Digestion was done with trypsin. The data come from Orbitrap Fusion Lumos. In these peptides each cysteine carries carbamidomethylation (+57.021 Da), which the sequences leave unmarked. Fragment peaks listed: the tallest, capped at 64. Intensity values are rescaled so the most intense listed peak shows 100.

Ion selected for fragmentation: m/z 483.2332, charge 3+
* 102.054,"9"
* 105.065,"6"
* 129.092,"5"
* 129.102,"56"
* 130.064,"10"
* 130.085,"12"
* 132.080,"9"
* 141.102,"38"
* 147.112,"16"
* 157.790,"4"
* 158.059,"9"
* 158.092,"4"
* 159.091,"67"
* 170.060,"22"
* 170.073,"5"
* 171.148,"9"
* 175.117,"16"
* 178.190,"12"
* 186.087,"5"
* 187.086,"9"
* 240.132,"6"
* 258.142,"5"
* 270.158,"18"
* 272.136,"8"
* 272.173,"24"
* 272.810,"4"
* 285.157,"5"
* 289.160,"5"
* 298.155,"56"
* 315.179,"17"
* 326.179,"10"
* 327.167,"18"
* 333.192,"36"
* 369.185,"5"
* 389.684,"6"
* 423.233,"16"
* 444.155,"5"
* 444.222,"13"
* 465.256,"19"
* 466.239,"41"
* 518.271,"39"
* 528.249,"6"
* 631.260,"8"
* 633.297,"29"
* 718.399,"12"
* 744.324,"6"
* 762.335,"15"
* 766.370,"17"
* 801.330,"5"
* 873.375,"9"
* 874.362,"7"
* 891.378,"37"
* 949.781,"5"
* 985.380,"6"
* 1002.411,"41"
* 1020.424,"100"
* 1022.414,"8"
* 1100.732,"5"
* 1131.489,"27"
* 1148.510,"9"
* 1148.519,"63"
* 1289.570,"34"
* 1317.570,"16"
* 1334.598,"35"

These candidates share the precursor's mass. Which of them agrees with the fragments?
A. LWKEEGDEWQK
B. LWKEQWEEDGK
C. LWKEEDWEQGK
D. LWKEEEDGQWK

Choice D (LWKEEEDGQWK).

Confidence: confident
Peak assignments: 102.054 imm(E), 129.102 y1-H2O, 130.085 y1-NH3, 147.112 y1, 158.092 GQ-CO internal, 159.091 imm(W), 186.087 GQ internal, 240.132 KE-H2O internal, 258.142 KE internal, 272.173 a2, 315.179 y2-H2O, 333.192 y2, 444.222 y3-NH3, 518.271 y4, 633.297 y5, 744.324 y6-H2O, 762.335 y6, 873.375 y7-H2O, 874.362 y7-NH3, 891.378 y7, 1002.411 y8-H2O, 1020.424 y8, 1131.489 y9-NH3, 1148.519 y9, 1317.570 y10-NH3, 1334.598 y10